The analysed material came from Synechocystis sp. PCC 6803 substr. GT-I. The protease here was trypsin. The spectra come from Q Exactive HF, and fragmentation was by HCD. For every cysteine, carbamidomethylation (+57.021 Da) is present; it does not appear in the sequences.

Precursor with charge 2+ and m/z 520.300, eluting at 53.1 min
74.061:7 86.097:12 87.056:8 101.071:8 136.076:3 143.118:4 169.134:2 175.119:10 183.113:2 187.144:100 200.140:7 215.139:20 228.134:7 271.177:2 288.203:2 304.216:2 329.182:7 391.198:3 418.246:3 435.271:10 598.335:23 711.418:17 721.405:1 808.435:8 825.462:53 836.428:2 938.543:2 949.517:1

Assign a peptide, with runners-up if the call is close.
TLNLYFLR
Assignment confidence: 99%

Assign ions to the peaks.
a2 187.144 | y6 825.462 | y4 598.335 | b2 215.139 | y5 711.418 | imm L/I 86.097 | y3 435.271 | y1 175.119 | y6-NH3 808.435 | imm N 87.056 | a1 74.061 | int LN-CO 200.140 | b3 329.182 | int LN 228.134 | int NLY 391.198 | imm Y 136.076 | y3-NH3 418.246 | y2 288.203 | y7 938.543 | y2-NH3 271.177

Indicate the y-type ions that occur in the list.
y1, y2, y3, y4, y5, y6 and y7.

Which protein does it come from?
phosphoglycerate mutase (2,3-diphosphoglycerate-dependent) (sll0395, Q55734), residues 2 to 9.

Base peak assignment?
m/z 187.144 represents a2, namely the first 2 residues (TL), charge 1+, minus CO.